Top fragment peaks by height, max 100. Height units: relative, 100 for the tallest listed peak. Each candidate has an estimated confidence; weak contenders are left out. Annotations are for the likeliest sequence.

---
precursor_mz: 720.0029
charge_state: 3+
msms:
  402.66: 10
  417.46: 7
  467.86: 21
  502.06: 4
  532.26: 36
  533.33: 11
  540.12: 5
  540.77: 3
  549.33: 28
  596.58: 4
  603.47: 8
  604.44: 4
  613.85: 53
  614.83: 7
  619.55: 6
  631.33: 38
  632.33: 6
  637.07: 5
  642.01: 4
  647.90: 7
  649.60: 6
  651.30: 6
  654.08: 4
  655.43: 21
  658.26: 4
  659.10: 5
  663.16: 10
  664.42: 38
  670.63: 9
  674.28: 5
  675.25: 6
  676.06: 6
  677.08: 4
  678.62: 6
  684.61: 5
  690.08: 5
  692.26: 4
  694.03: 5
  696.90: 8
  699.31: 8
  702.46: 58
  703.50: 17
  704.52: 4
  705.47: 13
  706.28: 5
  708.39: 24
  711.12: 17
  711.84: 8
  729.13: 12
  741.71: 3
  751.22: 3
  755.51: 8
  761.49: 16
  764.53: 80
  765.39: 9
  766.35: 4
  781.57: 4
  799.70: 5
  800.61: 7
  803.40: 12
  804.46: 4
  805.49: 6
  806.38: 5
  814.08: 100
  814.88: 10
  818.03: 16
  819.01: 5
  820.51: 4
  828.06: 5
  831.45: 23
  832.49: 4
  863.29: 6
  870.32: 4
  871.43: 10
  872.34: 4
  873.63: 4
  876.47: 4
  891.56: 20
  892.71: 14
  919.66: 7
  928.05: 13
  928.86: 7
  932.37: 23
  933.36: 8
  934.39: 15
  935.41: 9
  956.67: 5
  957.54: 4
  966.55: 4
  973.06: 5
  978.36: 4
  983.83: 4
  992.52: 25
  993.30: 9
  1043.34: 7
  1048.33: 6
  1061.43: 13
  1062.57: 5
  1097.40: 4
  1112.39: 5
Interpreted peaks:
mz,ion
532.26,y4
631.33,y5
702.46,y6
831.45,y7
932.37,y8
1061.43,y9
674.28,b6
803.40,b7
402.66,b7^2
934.39,b8
467.86,b8^2
1097.40,b9
549.33,b9^2
613.85,b10^2
664.42,b11^2
729.13,b12^2
764.53,b13^2
814.08,b14^2
871.43,b15^2
928.05,b16^2
992.52,b17^2
655.43,b11-H2O^2
533.33,y4+i
632.33,y5+i
703.50,y6+i
804.46,b7+i
832.49,y7+i
933.36,y8+i
935.41,b8+i
1062.57,y9+i
Interpretation: HHQSIAEMYETEAVDLER (almost certain)
Chemical formula: C91H140N26O33S | Precursor error: +3.3 ppm | Intensity explained: 60% | Bond coverage: 12 of 17 | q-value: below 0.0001 | Protein: Alpha-soluble NSF attachment protein (BEMITA_LOCUS9372, A0A9P0AD84) | Neutral mass: 2156.987 Da

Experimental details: The sample was prepared from Bemisia tabaci. Digestion protease: trypsin. Acquired on LTQ Orbitrap Velos. MS2 resolution: low (0.5 m/z tolerance).